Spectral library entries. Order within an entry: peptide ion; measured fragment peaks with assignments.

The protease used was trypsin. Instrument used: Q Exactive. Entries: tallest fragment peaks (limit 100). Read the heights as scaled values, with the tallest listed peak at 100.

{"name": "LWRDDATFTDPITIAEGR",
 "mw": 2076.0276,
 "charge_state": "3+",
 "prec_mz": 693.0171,
 "mzs": [120.081,126.055,127.039,129.102,130.050,132.102,133.061,136.076,141.102,147.113,155.082,157.133,158.092,159.076,159.092,169.049,169.134,171.076,171.113,173.092,175.119,183.113,183.149,185.092,185.128,185.165,187.057,187.074,187.108,187.144,189.087,189.123,197.128,199.180,201.087,201.123,205.070,211.144,213.086,213.161,215.138,216.825,217.081,221.128,226.119,226.155,227.176,229.071,229.118,231.115,232.140,235.107,243.134,244.093,244.165,245.076,247.084,247.127,249.123,258.108,286.140,294.182,300.154,302.098,310.212,312.191,316.113,346.141,361.184,409.209,415.182,428.748,432.220,545.305,646.352,686.323,727.313,742.322,751.367,757.363,759.439,809.413,810.415,814.379,830.414,835.425,840.397,856.489,858.397,889.385,923.515,965.052,971.516,977.479,1005.483,1031.538,1072.567,1088.524,1149.559,1221.553],
 "intensities": [88,5,27,28,5,6,5,20,7,7,11,8,6,6,7,11,6,5,5,6,14,5,56,7,9,7,15,5,13,25,6,5,11,8,9,14,6,28,7,6,23,7,16,11,9,11,6,12,13,9,34,5,12,9,26,6,6,5,7,5,8,10,8,7,7,13,8,5,11,5,12,6,32,29,100,24,6,5,5,13,20,5,8,9,8,5,21,75,22,8,8,7,8,9,9,5,5,6,5,31],
 "ion": ["imm(F)","","","","","","","","","","internal AT-H2O","internal IA-CO","y1-NH3","","imm(W)","","","","","internal AT","y1","","internal PI-CO","internal DP-CO","internal IA","","","","","internal IT-CO","internal TD-CO","","internal IT-H2O","","internal AE","","","internal PI","internal DP","","internal IT","","internal TD","internal TF-CO","","","","","","internal TF-H2O","y2","","","","","","","","internal TF","internal AEG","","internal PIT-H2O","","internal DDA","","internal PIT","","","y3","","","y8^2+","y4","y5","y6","b5","","","","b6","y7","","","","","","b7-H2O","y8","","","","","y9","a8","b8","","y10","b9-H2O","","b10"]}
Chance of being right: 99%

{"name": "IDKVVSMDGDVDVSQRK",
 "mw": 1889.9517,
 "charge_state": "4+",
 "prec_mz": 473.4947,
 "mzs": [120.081,129.067,129.102,130.050,130.087,136.076,143.082,143.118,147.113,159.076,159.092,159.113,169.097,171.149,173.056,173.092,173.128,175.120,183.113,183.149,185.165,186.124,187.071,187.107,187.145,188.071,191.085,195.113,197.128,199.109,200.139,201.124,209.091,215.102,215.139,217.082,217.386,219.080,226.083,226.118,226.156,227.101,229.118,229.155,231.116,232.141,240.134,242.186,243.109,243.135,244.130,245.113,249.124,259.108,262.119,280.129,288.082,288.643,297.156,309.192,315.167,325.187,343.201,344.158,353.219,366.706,371.182,371.232,373.209,387.150,390.214,414.270,416.237,432.223,442.270,456.285,462.233,486.293,489.278,502.267,518.305,541.242,547.249,559.257,559.776,576.276,593.303,597.325,604.303,615.336,617.374,687.305,703.368,704.343,714.395,715.378,732.400,831.469,1003.523,1118.555],
 "intensities": [20,4,100,3,5,12,6,3,5,3,2,2,3,2,3,2,6,7,8,2,3,7,3,7,2,2,4,3,5,2,3,9,3,3,10,2,5,2,2,7,5,3,10,8,4,3,3,7,3,4,6,37,2,3,3,5,9,3,7,2,5,3,5,3,4,2,3,4,11,4,5,3,4,3,2,3,5,5,3,3,17,2,5,4,3,4,6,7,4,7,12,5,3,5,3,3,14,4,3,2],
 "ion": ["","","y1-H2O","","y1-NH3","","","","y1","","","","","","","","","","","","","","","","","","","","","","","a2","","","","","","","","","","","b2","","","","","","","","","","","","","","","","","y5^2+","","","","","","y6^2+","","","","","","","y7^2+","","","b4","","","","y9^2+","y4","","","","y10^2+","","y16^3+","","","","y5","","","","y6-H2O","y6-NH3","y6","y7","y9","y10"]}
Chance of being right: 99%

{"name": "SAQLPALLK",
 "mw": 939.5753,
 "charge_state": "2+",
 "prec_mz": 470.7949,
 "mzs": [101.071,112.076,120.044,129.066,129.102,130.086,131.081,147.113,159.076,169.097,176.102,196.143,197.128,200.103,214.154,224.138,260.197,268.107,271.187,282.181,287.133,296.101,322.176,367.271,373.279,382.756,392.226,393.212,395.264,410.242,444.316,505.313,506.297,508.352,541.289,541.371,654.456,655.451,765.482,782.509],
 "intensities": [59,5,3,3,12,6,100,21,48,27,4,13,21,16,22,11,28,9,18,65,22,11,5,24,16,26,4,23,37,4,12,3,6,5,4,96,38,4,17,5],
 "ion": ["imm(Q)","","","","y1-H2O","y1-NH3","a2","y1","b2","internal PA","","","","internal AQ","","","y2","","y5^2+","internal LPA","b3","","","","y3","","","","internal LPAL","internal AQLP","y4","","","","","y5","y6","","y7-NH3","y7"]}
Chance of being right: 99%

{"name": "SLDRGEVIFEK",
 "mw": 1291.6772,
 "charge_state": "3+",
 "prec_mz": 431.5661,
 "mzs": [120.081,128.107,129.102,130.050,130.065,130.086,136.076,147.113,155.118,156.077,157.134,159.078,159.092,167.056,169.097,171.113,171.149,173.128,175.119,183.113,185.129,185.165,186.124,187.071,187.107,187.144,195.113,197.128,199.180,201.123,203.139,204.135,208.953,210.950,212.103,213.087,213.124,213.160,215.138,217.048,222.124,229.118,233.165,240.134,243.134,245.113,246.156,249.097,249.123,255.108,258.145,261.159,267.108,272.134,272.173,276.155,277.119,288.204,320.919,321.683,325.185,343.173,344.974,359.030,361.026,374.251,387.200,423.223,458.198,472.252,489.275,492.260,500.254,529.277,536.310,546.786,557.267,571.283,590.328,630.321,634.330,635.306,640.302,642.357,653.312,658.316,670.353,720.369,729.387,750.341,755.433,757.383,783.437,789.427,804.423,811.303,817.421,918.474,919.457,946.460],
 "intensities": [51,7,57,3,5,26,8,30,3,3,5,2,4,3,3,3,3,100,8,5,3,6,4,4,2,7,3,3,6,18,5,4,24,11,4,4,3,3,5,7,5,11,7,15,3,3,9,2,11,5,30,4,3,5,3,14,8,3,3,3,2,3,6,4,24,11,4,21,14,3,7,3,3,7,8,8,21,5,5,12,4,7,3,11,3,27,29,3,5,13,3,7,5,10,3,4,10,7,4,7],
 "ion": ["imm(F)","","y1-H2O","","","y1-NH3","","y1","","","","","","","","","","a2","","b2-H2O","","","","","","","","","","b2","","","","","","","","","","","","","","","","","","","","","y2-H2O","","","","","y2","","","","","","internal RGE","","","","","","y3","internal DRGE","b4","y8^2+","","","b5","y4","y9^2+","","","","a6","","","b6-H2O","","","b6","","","a7","","","b7","","","","","","","",""]}
Chance of being right: 99%

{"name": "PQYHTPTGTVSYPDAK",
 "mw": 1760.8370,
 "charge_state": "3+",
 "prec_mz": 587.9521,
 "mzs": [120.081,129.066,129.102,130.051,130.087,136.076,141.066,141.102,147.113,155.081,155.118,156.077,159.076,169.098,169.133,171.113,173.129,175.119,181.061,181.096,183.113,185.091,187.071,187.107,193.096,197.129,198.123,199.108,200.140,201.123,212.103,212.139,213.087,217.081,218.150,221.090,223.107,226.119,235.082,238.120,239.114,240.135,247.108,249.626,251.103,252.109,256.129,263.624,264.133,273.134,283.141,284.125,291.146,292.132,301.128,314.147,321.155,327.167,333.178,339.167,357.177,376.148,384.165,389.183,394.210,402.175,406.188,412.220,423.209,429.188,430.230,457.181,474.220,483.228,498.244,513.210,514.207,526.241,534.241,558.231,567.272,581.285,582.273,583.262,584.276,584.748,593.294,599.290,609.277,627.288,680.325,690.318,712.349,779.391,818.392,864.404,937.461,948.441,965.448,1038.511],
 "intensities": [11,6,66,6,14,73,4,5,23,6,5,22,8,8,20,16,14,11,4,5,6,5,5,6,15,11,7,10,13,13,4,4,35,4,79,7,11,31,10,6,11,8,5,9,6,22,5,9,4,7,14,25,4,12,19,7,5,5,10,10,6,7,9,14,4,9,4,16,8,5,100,9,7,12,8,4,6,12,21,7,4,5,5,12,4,4,15,5,20,19,36,9,5,10,7,4,8,4,9,6],
 "ion": ["","","y1-H2O","","y1-NH3","imm(Y)","internal TG-H2O","","y1","","","","internal TG","internal VS-H2O","","internal TP-CO","","","","internal TP-H2O","","internal PD-CO","internal DA","internal VS","","","a2","internal TP","y2-H2O","y2-NH3","","","internal PD","","y2","","internal SY-CO","b2","","internal PTG-H2O","internal HT","","","","internal SY","","internal PTG","b4^2+","internal QY-CO","internal YH-CO","","internal PDA","","internal QY","internal YH","b5^2+","","","y3","","internal TPTG","internal YPD","internal YHT-H2O","b3","","internal YHT","","y4-H2O","","internal QYH","y4","","","b9-H2O^2+","a4","","","b4","","","","","p-NH3^3+","","","","y5","a5","b5-H2O","b5","y6","","","y7","","b8-H2O","y9","","b9-H2O","y10"]}
Chance of being right: 99%

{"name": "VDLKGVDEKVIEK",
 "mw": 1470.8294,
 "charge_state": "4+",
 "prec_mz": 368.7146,
 "mzs": [120.081,129.102,130.086,136.075,139.086,141.102,143.118,147.113,156.102,157.097,169.097,183.113,183.149,184.097,185.165,186.124,187.108,195.113,197.164,201.123,213.126,213.160,215.103,215.139,216.986,217.081,222.123,229.118,240.134,242.186,243.133,245.077,252.172,257.198,258.145,272.124,276.155,284.659,285.192,300.191,311.208,321.192,337.150,339.203,342.204,351.168,353.218,354.213,355.162,357.213,364.221,373.173,373.228,382.207,383.196,389.240,396.224,400.219,401.168,414.234,424.292,430.741,452.285,454.223,470.299,472.240,485.309,488.308,508.785,511.251,513.303,529.262,572.833,585.329,600.343,610.319,611.315,616.403,628.329,657.354,727.434,738.414,739.397,741.414,745.443,756.427,757.375,860.473,869.510,1016.558],
 "intensities": [1,100,17,2,1,4,3,17,1,4,5,3,2,1,6,1,4,4,1,31,1,4,3,4,3,1,4,2,17,2,3,3,1,1,23,3,15,1,2,2,1,3,2,7,1,1,2,1,2,4,7,2,1,2,1,13,2,8,2,4,2,1,2,2,2,4,2,13,3,2,6,4,3,1,1,4,1,3,9,2,1,2,1,2,2,1,1,4,1,2],
 "ion": ["","y1-H2O","y1-NH3","","","","","y1","","","","","","","","","a2","","","","","","b2","","","","","","","","","","","","y2-H2O","internal GVD","y2","","internal KGV","a3","","","","","internal VIE","","","","internal DEK-H2O","internal DLK","y6-H2O^2+","internal DEK","y6^2+","","","y3","","internal KGVD","internal GVDE","internal DLKG","","y7^2+","","","y4-H2O","internal VDEK","a5","y4","y9^2+","","b5","","y10^2+","","","","","y5","","","y6-H2O","","","","y6","","","y7","","y9"]}
Chance of being right: 99%